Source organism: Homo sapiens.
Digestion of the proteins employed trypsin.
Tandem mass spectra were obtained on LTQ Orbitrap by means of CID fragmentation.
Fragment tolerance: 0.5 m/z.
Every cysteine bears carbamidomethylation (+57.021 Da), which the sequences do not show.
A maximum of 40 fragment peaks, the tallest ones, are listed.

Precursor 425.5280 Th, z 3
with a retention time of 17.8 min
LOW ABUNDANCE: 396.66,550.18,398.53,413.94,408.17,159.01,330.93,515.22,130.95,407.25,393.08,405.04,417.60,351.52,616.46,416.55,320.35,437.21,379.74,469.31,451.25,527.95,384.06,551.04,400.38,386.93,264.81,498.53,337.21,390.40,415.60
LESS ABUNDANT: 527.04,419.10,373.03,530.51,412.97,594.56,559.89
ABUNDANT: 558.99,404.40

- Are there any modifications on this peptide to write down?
  Yes, the following: oxidation on M8.

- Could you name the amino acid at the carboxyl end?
  R, arginine.

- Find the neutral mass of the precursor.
  It comes to 1273.562 Da, via (m/z − 1.00728) × 3.

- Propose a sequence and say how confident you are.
  SAGWREHM(+15.99)ER
Match probability: 99%

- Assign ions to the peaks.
  y7++ at 530.51 | y8++ at 558.99 | y9++ at 594.56 | b7++ at 412.97

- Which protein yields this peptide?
  GRB10-interacting GYF protein 2 (GIGYF2, Q6Y7W6), residues 242 to 251.

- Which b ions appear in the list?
  b7.